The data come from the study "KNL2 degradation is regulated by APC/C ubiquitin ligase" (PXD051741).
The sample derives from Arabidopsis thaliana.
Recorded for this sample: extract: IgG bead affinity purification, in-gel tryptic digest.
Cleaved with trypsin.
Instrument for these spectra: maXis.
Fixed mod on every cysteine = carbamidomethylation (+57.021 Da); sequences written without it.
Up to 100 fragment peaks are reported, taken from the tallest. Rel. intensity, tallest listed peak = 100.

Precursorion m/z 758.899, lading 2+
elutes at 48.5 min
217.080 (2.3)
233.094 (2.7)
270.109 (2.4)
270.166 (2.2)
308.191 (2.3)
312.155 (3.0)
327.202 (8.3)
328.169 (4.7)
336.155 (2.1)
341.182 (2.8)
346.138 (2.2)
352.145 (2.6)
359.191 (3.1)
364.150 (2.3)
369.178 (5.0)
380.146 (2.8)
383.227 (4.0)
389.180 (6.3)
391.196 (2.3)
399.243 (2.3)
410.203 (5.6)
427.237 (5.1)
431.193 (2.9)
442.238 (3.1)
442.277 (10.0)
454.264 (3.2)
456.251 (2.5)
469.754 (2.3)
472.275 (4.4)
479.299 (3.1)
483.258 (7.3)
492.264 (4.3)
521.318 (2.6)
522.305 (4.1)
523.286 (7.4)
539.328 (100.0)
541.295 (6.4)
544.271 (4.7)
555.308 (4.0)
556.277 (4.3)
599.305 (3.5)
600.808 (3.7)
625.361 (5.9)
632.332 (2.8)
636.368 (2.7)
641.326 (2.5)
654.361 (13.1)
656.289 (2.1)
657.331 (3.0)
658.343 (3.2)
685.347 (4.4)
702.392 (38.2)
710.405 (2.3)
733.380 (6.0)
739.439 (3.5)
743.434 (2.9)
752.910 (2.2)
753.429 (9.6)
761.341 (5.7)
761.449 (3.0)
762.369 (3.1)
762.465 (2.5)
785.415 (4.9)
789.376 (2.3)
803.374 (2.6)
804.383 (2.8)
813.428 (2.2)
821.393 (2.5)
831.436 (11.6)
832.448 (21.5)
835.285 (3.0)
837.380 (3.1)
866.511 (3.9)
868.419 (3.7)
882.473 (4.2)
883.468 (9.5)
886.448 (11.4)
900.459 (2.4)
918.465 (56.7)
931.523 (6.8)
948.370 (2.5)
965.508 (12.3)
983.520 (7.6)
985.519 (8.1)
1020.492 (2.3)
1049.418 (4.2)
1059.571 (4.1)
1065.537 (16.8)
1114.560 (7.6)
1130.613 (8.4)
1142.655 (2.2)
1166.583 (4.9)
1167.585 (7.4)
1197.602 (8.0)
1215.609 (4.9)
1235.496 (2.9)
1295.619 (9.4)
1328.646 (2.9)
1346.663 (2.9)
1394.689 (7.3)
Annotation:
m/z 632.332: y5
m/z 733.380: y6 +T
m/z 832.448: y7 +V
m/z 931.523: y8 +V
m/z 1059.571: y9 +Q
m/z 1130.613: y10 +A
m/z 685.347: b7
m/z 270.109: b3-H2O
m/z 369.178: b4-H2O
First choice: (ac)-ASSVAQVVTSLQER (0.35) / something else (0.65)
Observed mass: 1515.783 Da